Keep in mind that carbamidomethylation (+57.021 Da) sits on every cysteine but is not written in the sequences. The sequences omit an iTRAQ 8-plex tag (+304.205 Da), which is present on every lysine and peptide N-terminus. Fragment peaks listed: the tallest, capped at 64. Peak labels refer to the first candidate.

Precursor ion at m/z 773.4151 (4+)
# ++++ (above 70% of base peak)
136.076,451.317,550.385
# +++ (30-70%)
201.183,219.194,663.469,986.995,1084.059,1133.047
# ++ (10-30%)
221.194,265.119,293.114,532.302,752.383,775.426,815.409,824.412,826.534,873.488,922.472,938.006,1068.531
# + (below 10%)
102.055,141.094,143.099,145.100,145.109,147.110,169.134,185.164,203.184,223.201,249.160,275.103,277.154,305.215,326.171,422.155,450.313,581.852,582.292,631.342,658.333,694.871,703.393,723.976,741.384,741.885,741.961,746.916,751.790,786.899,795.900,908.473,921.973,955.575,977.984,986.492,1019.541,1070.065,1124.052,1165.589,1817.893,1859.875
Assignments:
y1 451.317
y2 550.385
y3 663.469
y4 826.534
y5 955.575
b7++ 694.871
b8++ 752.383
b9++ 795.900
b10++ 824.412
b12++ 922.472
b13++ 986.995
b14++ 1068.531
b15++ 1133.047
b3-H3PO4 532.302
b6-H3PO4++ 581.852
b8-H3PO4++ 703.393
b9-H3PO4++ 746.916
b9-H2O++ 786.899
b10-H3PO4++ 775.426
b10-H2O++ 815.409
b12-H3PO4++ 873.488
b13-H3PO4++ 938.006
b13-H2O++ 977.984
b14-H3PO4++ 1019.541
b15-H3PO4++ 1084.059
b16-H3PO4++ 1165.589
internal YL-CO 249.160
internal EY-CO 265.119
internal EY-H2O 275.103
internal YL 277.154
internal EY 293.114
internal PVE 326.171
internal EYE 422.155
immonium E 102.055
immonium Y 136.076
cleaved tag 305.215
Putative IDs: {"SAS(ph)PTKQDSGPVEYEYLVK": 0.80, "S(ph)ASPTKQDSGPVEYEYLVK": 0.15}
The site of the modification is ambiguous.
Neutral mass: 3089.631 Da

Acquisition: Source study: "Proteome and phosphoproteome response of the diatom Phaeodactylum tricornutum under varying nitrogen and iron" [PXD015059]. Sample from Phaeodactylum tricornutum. Conditions of this sample: material: cells; fraction: fraction 1. The peptides were measured on LTQ Orbitrap Velos.